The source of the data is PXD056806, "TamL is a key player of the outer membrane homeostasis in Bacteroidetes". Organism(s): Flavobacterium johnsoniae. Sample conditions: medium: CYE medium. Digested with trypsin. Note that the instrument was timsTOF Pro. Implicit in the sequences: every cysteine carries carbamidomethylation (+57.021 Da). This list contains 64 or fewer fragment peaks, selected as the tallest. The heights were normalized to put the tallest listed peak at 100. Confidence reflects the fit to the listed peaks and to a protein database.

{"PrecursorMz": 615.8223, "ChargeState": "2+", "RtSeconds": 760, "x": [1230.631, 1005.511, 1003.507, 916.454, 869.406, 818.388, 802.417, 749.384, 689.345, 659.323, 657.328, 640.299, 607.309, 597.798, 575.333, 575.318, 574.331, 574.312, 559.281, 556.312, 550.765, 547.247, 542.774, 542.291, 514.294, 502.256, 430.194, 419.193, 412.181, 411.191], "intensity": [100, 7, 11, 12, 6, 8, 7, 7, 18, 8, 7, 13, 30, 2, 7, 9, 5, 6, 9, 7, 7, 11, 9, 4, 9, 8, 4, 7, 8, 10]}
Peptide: LNSNLDPDKSK
Confidence: 99%
Close rivals: none
Mods: none; Formula: C51H87N15O20; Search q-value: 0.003
Fragment assignments: 574.312 (y5), 689.345 (y6), 802.417 (y7), 1003.507 (y9), 502.256 (y9^2), 559.281 (y10^2), 542.291 (b5), 657.328 (b6), 869.406 (b8), 542.774 (b10^2), 556.312 (y5-18), 550.765 (y10-17^2), 411.191 (b4-18), 412.181 (b4-17), 640.299 (b6-17), 607.309 (p-17^2), 1230.631 (p), 430.194 (internal-SNLD)